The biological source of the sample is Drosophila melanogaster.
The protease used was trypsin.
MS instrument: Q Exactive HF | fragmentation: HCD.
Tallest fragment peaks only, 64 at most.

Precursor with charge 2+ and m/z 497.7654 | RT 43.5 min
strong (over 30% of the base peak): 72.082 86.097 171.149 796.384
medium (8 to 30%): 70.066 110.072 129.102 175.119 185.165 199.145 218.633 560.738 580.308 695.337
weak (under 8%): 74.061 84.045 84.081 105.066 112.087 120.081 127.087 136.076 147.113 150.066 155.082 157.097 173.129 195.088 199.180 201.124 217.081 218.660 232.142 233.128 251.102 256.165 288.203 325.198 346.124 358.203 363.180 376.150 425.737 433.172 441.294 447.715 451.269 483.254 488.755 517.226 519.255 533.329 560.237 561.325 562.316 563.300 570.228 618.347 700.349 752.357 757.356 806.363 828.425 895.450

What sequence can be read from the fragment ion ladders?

Precursor m/z = 497.7654, charge = 2+, neutral mass = 993.516 Da.

Beginning at water plus a proton (19.018), read the y ions from the C-terminus:
y1 175.119: +156.101 = R
y2 288.203: +113.084 = L/I
y3 451.269: +163.066 = Y
y4 580.308: +129.039 = E
y5 695.337: +115.029 = D
y6 796.384: +101.047 = T
y7 895.450: +99.066 = V
From the last y ion to the whole peptide (MH+): 99.07 = V

VVTDEYLR, calculated mass 993.513 Da, is the peptide that was matched. These steps cannot tell L from I.

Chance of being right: 0.99
Fragment annotation: 175.119 (y1), 288.203 (y2), 451.269 (y3), 580.308 (y4), 695.337 (y5), 796.384 (y6), 895.450 (y7), 199.145 (b2), 171.149 (a2), 488.755 (precursor-H2O(2+)), 173.129 (int(VT-CO)), 201.124 (int(VT)), 217.081 (int(TD)), 346.124 (int(TDE)), 72.082 (Imm-V), 74.061 (Imm-T), 84.045 (Imm-E-H2O), 86.097 (Imm-L/I), 112.087 (Imm-R-NH3), 136.076 (Imm-Y)